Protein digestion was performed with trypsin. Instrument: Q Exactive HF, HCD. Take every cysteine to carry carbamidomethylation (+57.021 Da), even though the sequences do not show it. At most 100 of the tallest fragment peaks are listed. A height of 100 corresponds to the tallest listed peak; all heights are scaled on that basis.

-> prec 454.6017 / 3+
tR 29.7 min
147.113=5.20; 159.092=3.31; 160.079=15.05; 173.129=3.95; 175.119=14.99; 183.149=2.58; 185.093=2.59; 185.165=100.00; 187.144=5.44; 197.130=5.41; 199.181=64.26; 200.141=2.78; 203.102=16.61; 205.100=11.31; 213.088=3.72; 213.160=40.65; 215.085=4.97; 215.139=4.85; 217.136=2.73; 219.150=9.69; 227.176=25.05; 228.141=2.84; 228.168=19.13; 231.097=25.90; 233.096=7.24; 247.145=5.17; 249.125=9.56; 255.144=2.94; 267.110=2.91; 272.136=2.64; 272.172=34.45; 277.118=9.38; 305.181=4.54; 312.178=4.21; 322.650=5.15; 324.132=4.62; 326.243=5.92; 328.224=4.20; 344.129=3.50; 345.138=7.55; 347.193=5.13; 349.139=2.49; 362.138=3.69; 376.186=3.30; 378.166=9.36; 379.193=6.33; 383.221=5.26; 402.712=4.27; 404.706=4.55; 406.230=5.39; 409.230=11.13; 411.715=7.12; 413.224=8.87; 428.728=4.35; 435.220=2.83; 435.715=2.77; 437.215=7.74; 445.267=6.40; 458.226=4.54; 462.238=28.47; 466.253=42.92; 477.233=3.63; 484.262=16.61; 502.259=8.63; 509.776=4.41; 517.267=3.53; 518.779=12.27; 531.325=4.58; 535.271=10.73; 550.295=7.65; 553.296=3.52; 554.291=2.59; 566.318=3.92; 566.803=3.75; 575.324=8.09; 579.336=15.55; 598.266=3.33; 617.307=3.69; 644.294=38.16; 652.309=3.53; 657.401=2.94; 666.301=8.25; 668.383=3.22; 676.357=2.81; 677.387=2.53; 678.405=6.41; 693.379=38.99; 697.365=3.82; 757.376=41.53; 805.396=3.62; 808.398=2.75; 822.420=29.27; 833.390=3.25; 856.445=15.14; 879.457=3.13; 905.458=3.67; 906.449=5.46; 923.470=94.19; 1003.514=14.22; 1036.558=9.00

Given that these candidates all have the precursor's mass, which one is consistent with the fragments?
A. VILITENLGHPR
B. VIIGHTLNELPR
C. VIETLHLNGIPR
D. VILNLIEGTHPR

A. Match counts for b and y ions: 16 for A, 7 for B, 4 for C and 8 for D.

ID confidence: 99%
Assignments: y1 (175.119), y2 (272.172), y3 (409.230), y4 (466.253), y5 (579.336), y6 (693.379), y6^2 (347.193), y7 (822.420), y7^2 (411.715), y8 (923.470), y8^2 (462.238), y9 (1036.558), y9^2 (518.779), y10^2 (575.324), b2 (213.160), b3 (326.243), y2-17 (255.144), y6-17 (676.357), y7-17 (805.396), y7-18^2 (402.712), y8-18 (905.458), y8-17 (906.449), y9-18^2 (509.776), y10-18^2 (566.318), a2 (185.165), internal-IT-28 (187.144), internal-IT-18 (197.130), internal-IL-28 (199.181), internal-TE-28 (203.102), internal-TE-18 (213.088), internal-IT (215.139), internal-IL (227.176), internal-TE (231.097), internal-LIT (328.224), internal-TEN (345.138), internal-ITEN (458.226)
Another precursor seems to contribute: MTEFVLCATHR/3 at m/z 455.55, with b2 (233.096), y2 (312.178), b3 (362.138), y3 (413.224), y4 (484.262), y5 (644.294), y6 (757.376), y7 (856.445), y8 (1003.514)